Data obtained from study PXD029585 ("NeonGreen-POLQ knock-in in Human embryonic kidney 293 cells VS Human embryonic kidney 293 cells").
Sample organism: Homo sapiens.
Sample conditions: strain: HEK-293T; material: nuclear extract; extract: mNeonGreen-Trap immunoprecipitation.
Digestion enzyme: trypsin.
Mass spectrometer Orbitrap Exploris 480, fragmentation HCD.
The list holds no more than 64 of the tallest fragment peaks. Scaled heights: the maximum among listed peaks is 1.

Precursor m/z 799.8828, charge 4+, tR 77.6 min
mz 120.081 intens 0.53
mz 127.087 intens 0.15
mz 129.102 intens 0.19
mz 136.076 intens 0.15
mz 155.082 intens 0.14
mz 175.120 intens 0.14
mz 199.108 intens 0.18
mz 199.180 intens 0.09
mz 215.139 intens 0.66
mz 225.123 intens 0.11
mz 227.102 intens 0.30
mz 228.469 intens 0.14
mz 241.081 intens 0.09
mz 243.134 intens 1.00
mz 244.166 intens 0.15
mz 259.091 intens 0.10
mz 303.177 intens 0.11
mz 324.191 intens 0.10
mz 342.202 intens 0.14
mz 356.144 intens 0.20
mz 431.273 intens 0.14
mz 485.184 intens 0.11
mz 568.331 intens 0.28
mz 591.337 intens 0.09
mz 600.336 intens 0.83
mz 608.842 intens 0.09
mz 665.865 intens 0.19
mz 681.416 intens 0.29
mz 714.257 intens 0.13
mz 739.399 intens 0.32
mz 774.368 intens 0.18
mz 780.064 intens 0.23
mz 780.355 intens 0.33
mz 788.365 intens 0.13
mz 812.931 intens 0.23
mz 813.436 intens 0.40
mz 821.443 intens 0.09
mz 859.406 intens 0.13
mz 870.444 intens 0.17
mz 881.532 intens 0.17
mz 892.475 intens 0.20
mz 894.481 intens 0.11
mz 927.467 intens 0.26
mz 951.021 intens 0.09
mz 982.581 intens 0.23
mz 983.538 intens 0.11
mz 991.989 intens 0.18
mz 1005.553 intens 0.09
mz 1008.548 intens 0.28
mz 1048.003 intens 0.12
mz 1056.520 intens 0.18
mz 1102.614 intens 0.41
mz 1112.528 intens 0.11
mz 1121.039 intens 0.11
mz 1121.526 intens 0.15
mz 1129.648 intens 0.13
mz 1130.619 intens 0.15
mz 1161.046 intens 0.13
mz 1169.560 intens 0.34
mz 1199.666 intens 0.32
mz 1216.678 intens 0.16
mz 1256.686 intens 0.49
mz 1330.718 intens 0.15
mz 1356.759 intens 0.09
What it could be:
- IEVSTEEAPEEENDFFNSFTTVLHKQR [99%]
Modifications: none | Chemical formula: C140H210N36O50 | Backbone bonds with an ion: 21 of 26 | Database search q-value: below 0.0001 | Organism: Homo sapiens | Neutral mass: 3195.502 Da | Residues whose order the peaks leave open: I1-E2, S4-E7, T21-V22
Interpreted peaks: imm(F) = 120.081 | y1 = 175.120 | internal PE-CO = 199.108 | a2 = 215.139 | b2-H2O = 225.123 | internal PE = 227.102 | internal EE-H2O = 241.081 | b2 = 243.134 | internal EE = 259.091 | y2 = 303.177 | b3-H2O = 324.191 | b3 = 342.202 | internal PEE = 356.144 | y3 = 431.273 | internal PEEE = 485.184 | y4 = 568.331 | y10-NH3 2+ = 600.336 | y10 2+ = 608.842 | y11 2+ = 665.865 | y5 = 681.416 | internal PEEEND = 714.257 | y12 2+ = 739.399 | b7 = 788.365 | y13 2+ = 812.931 | y13 2+ M+1 = 813.436 | b8 = 859.406 | y14 2+ = 870.444 | y7 = 881.532 | y15 2+ = 927.467 | y8 = 982.581 | y16 2+ = 991.989 | y17-NH3 2+ = 1048.003 | y17 2+ = 1056.520 | y18-NH3 2+ = 1112.528 | y18 2+ = 1121.039 | y9 = 1129.648 | y19-NH3 2+ = 1161.046 | y19 2+ = 1169.560 | y10 = 1216.678 | y11 = 1330.718
Likely interfering peptide: ELVGPPLAETVFTPK/2 at m/z 799.45, with y2 = 244.166 | y7 = 821.443 | y8 = 892.475 | y10 = 1102.614 | y11 = 1199.666 | y12 = 1256.686